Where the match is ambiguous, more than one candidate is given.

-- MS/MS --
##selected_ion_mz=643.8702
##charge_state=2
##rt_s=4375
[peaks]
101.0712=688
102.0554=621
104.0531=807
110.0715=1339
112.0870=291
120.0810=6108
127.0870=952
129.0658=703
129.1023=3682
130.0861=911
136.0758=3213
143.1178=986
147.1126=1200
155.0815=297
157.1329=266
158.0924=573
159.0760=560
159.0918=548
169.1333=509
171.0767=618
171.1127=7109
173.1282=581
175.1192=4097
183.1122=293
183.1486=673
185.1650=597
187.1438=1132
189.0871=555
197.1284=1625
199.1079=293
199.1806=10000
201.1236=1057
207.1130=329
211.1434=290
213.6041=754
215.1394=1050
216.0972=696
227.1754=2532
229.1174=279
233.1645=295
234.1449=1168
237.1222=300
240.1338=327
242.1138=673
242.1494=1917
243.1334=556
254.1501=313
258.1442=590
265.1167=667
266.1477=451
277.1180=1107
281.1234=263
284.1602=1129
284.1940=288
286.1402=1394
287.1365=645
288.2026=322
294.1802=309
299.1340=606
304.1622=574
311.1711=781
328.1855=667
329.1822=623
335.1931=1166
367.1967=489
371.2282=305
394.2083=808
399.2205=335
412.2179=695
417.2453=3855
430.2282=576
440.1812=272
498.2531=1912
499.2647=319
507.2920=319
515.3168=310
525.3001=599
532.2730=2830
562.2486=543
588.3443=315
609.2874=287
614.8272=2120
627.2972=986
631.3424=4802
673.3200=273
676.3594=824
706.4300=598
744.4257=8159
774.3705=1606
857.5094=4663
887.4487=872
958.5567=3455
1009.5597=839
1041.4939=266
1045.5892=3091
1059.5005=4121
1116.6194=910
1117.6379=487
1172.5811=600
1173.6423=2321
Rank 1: LGASTLLVDIER 0.99
Monoisotopic mass: 1285.7242 Da
Explained intensity: 49%
Bonds covered: 11 of 11
Species: Dreissena polymorpha
Fragment annotation: {"y1+": 175.12, "y2+": 304.16, "y3+": 417.25, "y4+": 532.27, "y5+": 631.34, "y6+": 744.43, "y7+": 857.51, "y8+": 958.56, "y9+": 1045.59, "y10+": 1116.62, "y11+": 1173.64, "b2+": 171.11, "b3+": 242.15, "b4+": 329.18, "b5+": 430.23, "y1-NH3+": 158.09, "y2-NH3+": 287.14, "b4-H2O+": 311.17, "b5-H2O+": 412.22, "b6-H2O+": 525.30, "a2+": 143.12, "internal GA-CO": 101.07, "internal GA": 129.07, "internal AS": 159.08, "internal ST-H2O": 171.08, "internal TL-CO": 187.14, "internal ST": 189.09, "internal TL-H2O": 197.13, "internal DI-CO": 201.12, "internal TL": 215.14, "internal GAS": 216.10, "internal DI": 229.12, "internal IE": 243.13, "internal LVD": 328.19, "E immonium": 102.06, "R-NH3 immonium": 112.09}
Probable co-eluting peptide: IIGDIFEYTSK (2+, m/z 643.34): y1+ 147.11, b2+ 227.18, y2+ 234.14, y3+ 335.19, y4+ 498.25, y5+ 627.30, y6+ 774.37, y7+ 887.45, y9+ 1059.50, y10+ 1172.58

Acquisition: The sample was sourced from Dreissena polymorpha. Cleaved with trypsin. Acquisition was done on Q Exactive.